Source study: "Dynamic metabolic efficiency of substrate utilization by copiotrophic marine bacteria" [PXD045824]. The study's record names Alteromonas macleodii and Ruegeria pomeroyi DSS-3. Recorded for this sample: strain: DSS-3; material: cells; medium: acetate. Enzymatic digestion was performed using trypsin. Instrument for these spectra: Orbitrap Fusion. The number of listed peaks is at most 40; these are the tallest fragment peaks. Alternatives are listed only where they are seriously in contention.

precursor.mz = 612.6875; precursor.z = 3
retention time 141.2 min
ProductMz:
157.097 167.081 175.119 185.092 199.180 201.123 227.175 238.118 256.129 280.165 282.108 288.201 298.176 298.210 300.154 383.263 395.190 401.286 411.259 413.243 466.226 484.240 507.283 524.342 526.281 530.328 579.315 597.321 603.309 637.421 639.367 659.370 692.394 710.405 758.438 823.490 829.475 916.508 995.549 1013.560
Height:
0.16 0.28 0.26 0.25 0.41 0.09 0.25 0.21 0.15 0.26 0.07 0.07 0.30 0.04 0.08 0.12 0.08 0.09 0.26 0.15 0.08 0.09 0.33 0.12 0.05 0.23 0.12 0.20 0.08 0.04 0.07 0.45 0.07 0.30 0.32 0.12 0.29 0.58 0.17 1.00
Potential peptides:
* LLADPSLLPSAVEEILR	99%
Mods: none
Chemical formula: C83H142N20O26
Mass error: +0.1 ppm
Matched intensity: 90%
Protein match: Cytochrome P450 family protein (SPO1622, Q5LSZ2)
Observed mass: 1835.041 Da
Stretches of unproven order: D4-S6
Annotated peaks:
m/z 175.119: y1
m/z 288.201: y2
m/z 401.286: y3
m/z 530.328: y4
m/z 659.370: y5
m/z 758.438: y6
m/z 829.475: y7
m/z 916.508: y8
m/z 1013.560: y9
m/z 507.283: y9++
m/z 227.175: b2
m/z 298.210: b3
m/z 597.321: b6
m/z 710.405: b7
m/z 823.490: b8
m/z 995.549: y9-H2O
m/z 579.315: b6-H2O
m/z 692.394: b7-H2O
m/z 199.180: a2
m/z 157.097: int PS-CO
m/z 167.081: int PS-H2O
m/z 185.092: int PS
m/z 201.123: int SL
m/z 238.118: int PSA-H2O
m/z 256.129: int PSA
m/z 280.165: int PSL-H2O
m/z 298.176: int PSL
m/z 300.154: int LAD
m/z 411.259: int PSLL
m/z 484.240: int PSAVE